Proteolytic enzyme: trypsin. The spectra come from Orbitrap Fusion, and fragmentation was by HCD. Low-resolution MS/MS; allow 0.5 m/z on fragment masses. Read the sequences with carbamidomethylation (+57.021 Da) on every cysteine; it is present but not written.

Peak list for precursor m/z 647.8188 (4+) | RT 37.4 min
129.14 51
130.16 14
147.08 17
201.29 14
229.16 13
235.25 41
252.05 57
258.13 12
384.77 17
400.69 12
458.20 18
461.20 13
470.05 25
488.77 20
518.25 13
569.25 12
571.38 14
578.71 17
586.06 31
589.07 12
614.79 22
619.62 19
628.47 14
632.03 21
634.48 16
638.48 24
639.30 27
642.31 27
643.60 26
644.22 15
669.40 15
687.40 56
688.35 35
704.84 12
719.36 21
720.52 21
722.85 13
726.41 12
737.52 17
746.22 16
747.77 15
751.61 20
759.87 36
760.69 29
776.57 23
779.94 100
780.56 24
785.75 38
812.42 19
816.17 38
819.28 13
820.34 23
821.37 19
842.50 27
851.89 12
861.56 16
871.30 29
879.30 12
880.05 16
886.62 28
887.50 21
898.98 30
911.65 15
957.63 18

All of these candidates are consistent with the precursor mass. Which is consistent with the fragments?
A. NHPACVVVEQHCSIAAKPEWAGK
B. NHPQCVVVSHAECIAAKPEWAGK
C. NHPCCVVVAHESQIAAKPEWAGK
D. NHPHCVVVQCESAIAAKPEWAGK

Pick C, NHPCCVVVAHESQIAAKPEWAGK. b and y ions matched in the spectrum: 14 for A, 14 for B, 20 for C and 15 for D.

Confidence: 99%
Annotation:
y1: 147.08
y4: 461.20
y6: 687.40
y8: 886.62
y9: 957.63
y14 2+: 776.57
y14 3+: 518.25
y16 2+: 861.56
y21 3+: 779.94
b2: 252.05
b6 2+: 384.77
b13 2+: 759.87
b14 2+: 816.17
b15 2+: 851.89
y1-H2O: 129.14
b5 or y6-H2O: 669.40